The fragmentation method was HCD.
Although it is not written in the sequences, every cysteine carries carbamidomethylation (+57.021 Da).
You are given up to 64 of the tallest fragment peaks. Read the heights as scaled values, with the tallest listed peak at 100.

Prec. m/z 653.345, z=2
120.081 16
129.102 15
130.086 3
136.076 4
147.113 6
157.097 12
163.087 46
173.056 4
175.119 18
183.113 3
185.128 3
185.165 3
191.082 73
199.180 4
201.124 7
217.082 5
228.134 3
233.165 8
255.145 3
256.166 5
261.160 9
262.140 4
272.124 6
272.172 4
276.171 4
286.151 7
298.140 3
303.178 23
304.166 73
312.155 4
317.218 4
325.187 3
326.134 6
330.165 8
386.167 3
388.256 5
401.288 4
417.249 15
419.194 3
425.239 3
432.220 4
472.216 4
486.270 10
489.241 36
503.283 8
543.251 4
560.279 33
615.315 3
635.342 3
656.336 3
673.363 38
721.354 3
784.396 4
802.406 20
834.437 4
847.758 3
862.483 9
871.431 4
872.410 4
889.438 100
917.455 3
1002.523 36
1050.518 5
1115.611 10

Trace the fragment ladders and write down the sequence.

With m/z 653.345 and charge 2+, the precursor has a neutral mass of 1304.675 Da.

Stepping through the y ions from the C-terminus, beginning from water plus a proton (19.018):
y1 175.119: +156.101 = R
y2 303.178: +128.059 = Q
y3 432.220: +129.042 = E
y4 489.241: +57.021 = G
y5 560.279: +71.038 = A
y6 673.363: +113.084 = L/I
y7 802.406: +129.043 = E
y8 889.438: +87.032 = S
y9 1002.523: +113.085 = L/I
y10 1115.611: +113.088 = L/I
Last y ion to whole peptide (MH+): 190.07 = F with the terminal +43.01

The b-ion series, read from the N-terminus, with a start of 1.007 (one proton):
b1 191.082: +190.075 = F with the terminal +43.01
b2 304.166: +113.084 = L/I
b3 417.249: +113.083 = L/I

The sequence assigned to this spectrum is [+43.0058]-FLISELAGEQR, and its computed mass is 1304.672 Da. Telling L from I takes more than these masses.

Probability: 99%
Labelled peaks:
175.119 → y1
303.178 → y2
432.220 → y3
489.241 → y4
560.279 → y5
673.363 → y6
802.406 → y7
889.438 → y8
1002.523 → y9
1115.611 → y10
191.082 → b1
304.166 → b2
417.249 → b3
472.216 → y4-17
543.251 → y5-17
656.336 → y6-17
784.396 → y7-18
871.431 → y8-18
872.410 → y8-17
286.151 → b2-18
486.270 → b4-18
615.315 → b5-18
163.087 → a1
276.171 → a2
183.113 → int(IS-18)
185.128 → int(LA)
201.124 → int(IS)
217.082 → int(SE)
312.155 → int(ISE-18)
330.165 → int(ISE)
386.167 → int(AGEQ)
120.081 → imm. F